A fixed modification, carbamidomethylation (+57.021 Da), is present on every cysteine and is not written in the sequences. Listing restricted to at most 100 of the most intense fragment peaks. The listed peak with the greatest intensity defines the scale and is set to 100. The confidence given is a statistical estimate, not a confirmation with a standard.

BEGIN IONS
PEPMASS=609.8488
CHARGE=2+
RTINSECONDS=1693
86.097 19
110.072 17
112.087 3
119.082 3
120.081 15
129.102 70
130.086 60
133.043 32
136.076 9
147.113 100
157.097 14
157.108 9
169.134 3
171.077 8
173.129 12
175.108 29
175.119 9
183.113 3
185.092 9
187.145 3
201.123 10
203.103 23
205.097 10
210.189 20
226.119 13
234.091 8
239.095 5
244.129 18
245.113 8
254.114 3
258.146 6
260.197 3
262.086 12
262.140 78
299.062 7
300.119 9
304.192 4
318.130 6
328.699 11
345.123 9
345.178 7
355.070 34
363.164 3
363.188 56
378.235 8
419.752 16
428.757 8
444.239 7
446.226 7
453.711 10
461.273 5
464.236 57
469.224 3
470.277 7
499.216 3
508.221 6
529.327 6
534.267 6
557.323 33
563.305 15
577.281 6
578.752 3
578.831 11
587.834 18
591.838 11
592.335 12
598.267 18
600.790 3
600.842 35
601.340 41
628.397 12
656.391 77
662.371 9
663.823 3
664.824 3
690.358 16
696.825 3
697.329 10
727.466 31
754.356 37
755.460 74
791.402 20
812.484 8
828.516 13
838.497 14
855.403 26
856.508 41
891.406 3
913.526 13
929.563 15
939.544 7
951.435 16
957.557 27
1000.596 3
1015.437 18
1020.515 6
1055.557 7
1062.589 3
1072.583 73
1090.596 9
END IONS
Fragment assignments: 86.097 Imm-L/I, 112.087 Imm-R-NH3, 129.102 y1-H2O, 130.086 y1-NH3, 147.113 y1, 157.097 internal VG, 173.129 internal VT-CO, 183.113 internal VT-H2O, 201.123 internal VT, 244.129 y2-H2O, 245.113 y2-NH3, 262.140 y2, 300.119 internal TTD-H2O, 318.130 internal TTD, 328.699 b6(2+), 345.178 y3-H2O, 363.188 y3, 378.235 b7(2+), 419.752 b8-H2O(2+), 428.757 b8(2+), 444.239 b4, 446.226 y4-H2O, 464.236 y4, 470.277 b9-H2O(2+), 529.327 a5, 557.323 b5, 563.305 y5, 600.842 precursor-H2O(2+), 601.340 precursor-NH3(2+), 628.397 a6, 656.391 b6, 662.371 y6, 727.466 a7, 755.460 b7, 828.516 a8, 838.497 b8-H2O, 856.508 b8, 929.563 a9, 939.544 b9-H2O, 957.557 b9, 1055.557 b10-NH3, 1062.589 y10, 1072.583 b10
Top candidate: RVGMIVVTTDK (near certain)
Molecular formula: C52H95N15O16S; Calculated monoisotopic mass: 1217.6802 Da; Precursor mass error: +2.3 ppm; Share of listed intensity explained: 65%; Bond coverage: 8 of 10; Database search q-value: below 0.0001; Source protein: ATP synthase gamma chain (atpG, Q0K5M6); Location: 75-85; Taxon: Cupriavidus necator; Precursor neutral mass: 1217.683 Da
Likely interfering peptide: TTCTGVEM(ox)FR [z=2] - 175.119 y1, 203.103 b2, 469.224 y3, 598.267 y4, 754.356 y6, 855.403 y7, 1015.437 y8

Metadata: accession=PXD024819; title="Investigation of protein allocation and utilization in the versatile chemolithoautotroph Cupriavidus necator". The analysed material came from Cupriavidus necator H16. The study asks how the chemolithoautotroph Cupriavidus necator H16 allocates its proteome across growth conditions. Cells were grown in chemostats limited by fructose, formate, succinate or ammonium, with the dilution (growth) rate raised stepwise from 0.05 to 0.25 per hour. Steady-state proteomes were quantified label-free and used to constrain a resource balance analysis model. Experimental condition: strain: H16 (DSM 428); genome: GCA_000009285.2; material: whole cells; setting: chemostat steady state; medium: minimal medium, ammonium limitation (fructose carbon source); dilution rate: 0.25 per hour. Protease used: trypsin. Instrument: Q Exactive HF; fragmentation: HCD.